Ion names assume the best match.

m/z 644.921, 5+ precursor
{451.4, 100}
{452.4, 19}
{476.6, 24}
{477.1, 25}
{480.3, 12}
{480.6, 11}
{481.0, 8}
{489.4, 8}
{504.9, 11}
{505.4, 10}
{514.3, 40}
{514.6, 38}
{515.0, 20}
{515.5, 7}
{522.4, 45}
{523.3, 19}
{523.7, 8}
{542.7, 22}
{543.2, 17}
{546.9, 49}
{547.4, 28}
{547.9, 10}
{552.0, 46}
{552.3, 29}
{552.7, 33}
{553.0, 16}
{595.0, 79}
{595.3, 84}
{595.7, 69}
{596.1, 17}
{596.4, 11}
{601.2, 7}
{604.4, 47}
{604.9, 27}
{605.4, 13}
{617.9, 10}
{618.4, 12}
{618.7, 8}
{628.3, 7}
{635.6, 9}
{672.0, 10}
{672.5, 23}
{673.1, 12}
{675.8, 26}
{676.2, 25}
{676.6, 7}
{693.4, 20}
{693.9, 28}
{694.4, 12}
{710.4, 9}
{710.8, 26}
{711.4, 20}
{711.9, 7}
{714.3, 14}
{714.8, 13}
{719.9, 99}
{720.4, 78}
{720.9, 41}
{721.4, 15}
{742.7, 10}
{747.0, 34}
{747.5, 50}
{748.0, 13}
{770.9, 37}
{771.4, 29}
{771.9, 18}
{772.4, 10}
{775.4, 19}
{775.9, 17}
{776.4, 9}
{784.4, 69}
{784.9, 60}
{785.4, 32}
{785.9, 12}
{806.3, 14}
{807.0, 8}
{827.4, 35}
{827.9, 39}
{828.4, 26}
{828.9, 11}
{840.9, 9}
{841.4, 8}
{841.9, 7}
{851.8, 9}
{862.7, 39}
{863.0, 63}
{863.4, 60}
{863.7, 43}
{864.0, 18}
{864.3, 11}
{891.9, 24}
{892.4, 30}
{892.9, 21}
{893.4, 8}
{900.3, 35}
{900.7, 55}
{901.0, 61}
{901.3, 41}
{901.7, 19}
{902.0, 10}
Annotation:
y1+ +K(tmtpro)	451.4
y2+ +A	522.4
y3+ +L	635.6
y6++ +RAD	489.4
y11++	784.4
b7++	628.3
b11++	827.4
b12++ +E	891.9
y1+ iso1	452.4
y2+ iso1	523.3
Proposed peptide: VHK(tmtpro)EC(cam)C(cam)HGDLLEC(cam)ADDRADLAK(tmtpro) - 0.99
Mods: a TMTpro tag on K3, carbamidomethylation on C5, carbamidomethylation on C6, carbamidomethylation on C13 and a TMTpro tag on K22; Matched intensity: 13%; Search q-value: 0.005; Organism: Bos taurus

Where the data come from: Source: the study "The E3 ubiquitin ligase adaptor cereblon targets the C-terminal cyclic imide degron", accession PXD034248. Source species: Homo sapiens. The peptides come from proteins digested with trypsin. Peptides were fragmented with CID. Fragments were measured at unit resolution, so match them within 0.5 m/z.